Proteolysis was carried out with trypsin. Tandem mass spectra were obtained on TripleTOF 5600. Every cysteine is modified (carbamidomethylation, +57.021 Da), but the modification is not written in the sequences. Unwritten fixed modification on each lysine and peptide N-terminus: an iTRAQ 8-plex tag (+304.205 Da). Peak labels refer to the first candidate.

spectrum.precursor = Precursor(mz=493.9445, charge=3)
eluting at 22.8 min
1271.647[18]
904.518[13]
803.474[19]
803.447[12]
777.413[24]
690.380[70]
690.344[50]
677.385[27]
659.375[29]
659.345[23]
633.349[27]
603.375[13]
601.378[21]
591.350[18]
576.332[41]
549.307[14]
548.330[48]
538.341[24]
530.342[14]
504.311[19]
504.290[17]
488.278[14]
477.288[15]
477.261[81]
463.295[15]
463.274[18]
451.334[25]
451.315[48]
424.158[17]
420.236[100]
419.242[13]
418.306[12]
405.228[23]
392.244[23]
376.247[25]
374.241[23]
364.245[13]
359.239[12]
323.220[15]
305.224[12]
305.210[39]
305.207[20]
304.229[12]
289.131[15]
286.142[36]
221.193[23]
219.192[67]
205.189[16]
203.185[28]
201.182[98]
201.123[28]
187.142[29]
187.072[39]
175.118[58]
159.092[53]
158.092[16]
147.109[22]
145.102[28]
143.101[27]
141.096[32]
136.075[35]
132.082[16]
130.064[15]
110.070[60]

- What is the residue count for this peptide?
  Number of residues: 11.

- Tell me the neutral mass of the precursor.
  Result 1478.812 Da; calc: (m/z − 1.00728) × 3.

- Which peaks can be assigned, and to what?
  158.092 = y1-17; 175.118 = y1; 286.142 = internal GEV; 289.131 = y2-17; 392.244 = a1; 405.228 = y3; 420.236 = b1; 477.261 = b2; 504.290 = y4; 548.330 = a3; 576.332 = b3; 633.349 = y5; 659.375 = b4-18; 677.385 = b4; 803.447 = y7

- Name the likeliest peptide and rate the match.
  1. DGVTLGEVVMR	firm

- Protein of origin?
  Acyl-activating enzyme 5, peroxisomal (Ahy_A07g032342, A0A445C6T5), residues 383 to 393.

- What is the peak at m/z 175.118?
  m/z: 175.118 | Ion: y1 | Description: the last residue (R), charge 1+